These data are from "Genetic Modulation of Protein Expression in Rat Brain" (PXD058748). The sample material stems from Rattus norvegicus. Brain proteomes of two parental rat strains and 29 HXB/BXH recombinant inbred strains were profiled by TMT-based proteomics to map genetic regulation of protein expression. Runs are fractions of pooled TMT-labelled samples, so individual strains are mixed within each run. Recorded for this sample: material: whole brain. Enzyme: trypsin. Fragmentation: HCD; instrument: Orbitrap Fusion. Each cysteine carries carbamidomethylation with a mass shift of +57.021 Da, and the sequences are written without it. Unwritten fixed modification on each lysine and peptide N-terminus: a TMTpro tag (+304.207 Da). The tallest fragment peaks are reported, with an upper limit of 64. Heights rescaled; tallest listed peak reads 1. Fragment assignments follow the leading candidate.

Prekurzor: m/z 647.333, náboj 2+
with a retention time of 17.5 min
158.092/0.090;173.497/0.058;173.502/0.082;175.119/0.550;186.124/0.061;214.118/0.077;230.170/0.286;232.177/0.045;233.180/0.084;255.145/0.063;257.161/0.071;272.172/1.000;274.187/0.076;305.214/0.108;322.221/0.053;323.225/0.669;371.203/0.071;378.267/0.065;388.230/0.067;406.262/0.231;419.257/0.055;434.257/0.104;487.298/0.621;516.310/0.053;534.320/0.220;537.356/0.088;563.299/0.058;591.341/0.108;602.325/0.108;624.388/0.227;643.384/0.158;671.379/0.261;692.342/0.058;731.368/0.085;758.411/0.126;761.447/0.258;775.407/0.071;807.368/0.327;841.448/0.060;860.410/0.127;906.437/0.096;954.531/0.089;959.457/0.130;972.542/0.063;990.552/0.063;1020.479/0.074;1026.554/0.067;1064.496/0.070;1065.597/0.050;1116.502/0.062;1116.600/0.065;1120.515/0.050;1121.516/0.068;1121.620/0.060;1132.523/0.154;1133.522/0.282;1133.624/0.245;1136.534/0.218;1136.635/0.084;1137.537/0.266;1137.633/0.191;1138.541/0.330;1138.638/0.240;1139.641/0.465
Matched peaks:
158.092: y1-NH3
175.119: y1
257.161: y2-NH3
274.187: y2
305.214: tag ion
371.203: y3-NH3
388.230: y3
406.262: a1
434.257: b1
487.298: y4
563.299: b2
602.325: y5
692.342: b3
731.368: y6
807.368: b4
860.410: y7
906.437: b5
1020.479: b6
Putative peptide: EEEDVNVR
Posterior probability: 0.99
Molecular formula: C47[13C]7H89N13[15N]2O21
Theoretical neutral mass: 1292.6533 Da
Explained intensity: 28%
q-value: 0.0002
From protein: Rho guanine nucleotide exchange factor 12 (Arhgef12, Q5BMA6)
Species: Rattus norvegicus
Precursor neutral mass: 1292.651 Da
Stretches of unproven order: none